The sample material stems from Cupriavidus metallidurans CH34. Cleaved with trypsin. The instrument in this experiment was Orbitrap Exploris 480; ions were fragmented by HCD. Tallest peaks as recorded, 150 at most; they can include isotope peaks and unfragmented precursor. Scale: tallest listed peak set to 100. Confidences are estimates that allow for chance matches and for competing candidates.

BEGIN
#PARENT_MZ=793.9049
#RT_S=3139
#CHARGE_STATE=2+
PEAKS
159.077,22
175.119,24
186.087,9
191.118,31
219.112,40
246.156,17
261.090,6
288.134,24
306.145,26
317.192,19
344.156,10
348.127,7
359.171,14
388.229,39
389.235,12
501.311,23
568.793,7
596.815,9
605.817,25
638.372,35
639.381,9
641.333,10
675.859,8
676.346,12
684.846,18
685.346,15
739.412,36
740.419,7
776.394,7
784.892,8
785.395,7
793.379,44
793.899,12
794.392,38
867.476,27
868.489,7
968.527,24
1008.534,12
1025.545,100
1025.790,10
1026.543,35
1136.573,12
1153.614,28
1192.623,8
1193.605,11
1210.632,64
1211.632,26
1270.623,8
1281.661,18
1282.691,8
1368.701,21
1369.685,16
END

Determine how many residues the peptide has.
16 residues in total.

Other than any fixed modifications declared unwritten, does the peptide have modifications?
No, there is none to report.

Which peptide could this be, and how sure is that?
FASAGQGTQTHLAAAR, probability 0.99

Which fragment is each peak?
internal-AS (159.077), y1 (175.119), internal-GQ (186.087), a2 (191.118), b2 (219.112), y2 (246.156), b3-H2O (288.134), b3 (306.145), y3 (317.192), internal-SAGQ (344.156), b4-H2O (359.171), y4 (388.229), y4 iso1 (389.235), y5 (501.311), y11-NH3++ (568.793), y12-H2O++ (596.815), y12++ (605.817), y6 (638.372), y6 iso1 (639.381), y13++ (641.333), y14-NH3++ (676.346), y14++ (684.846), y14++ iso1 (685.346), y7 (739.412), y7 iso1 (740.419), prec-H2O++ (784.892), prec-H2O++ iso1 (785.395), prec++ (793.899), y8 (867.476), y9 (968.527), y10-NH3 (1008.534), y10 (1025.545), y10 iso1 (1026.543), y11-NH3 (1136.573), y11 (1153.614), y12-H2O (1192.623), y12-NH3 (1193.605), y12 (1210.632), y12 iso1 (1211.632), b13 (1270.623), y13 (1281.661), y14 (1368.701)

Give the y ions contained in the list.
y1, y2, y3, y4, y5, y6, y7, y8, y9, y10, y11, y12, y13 and y14.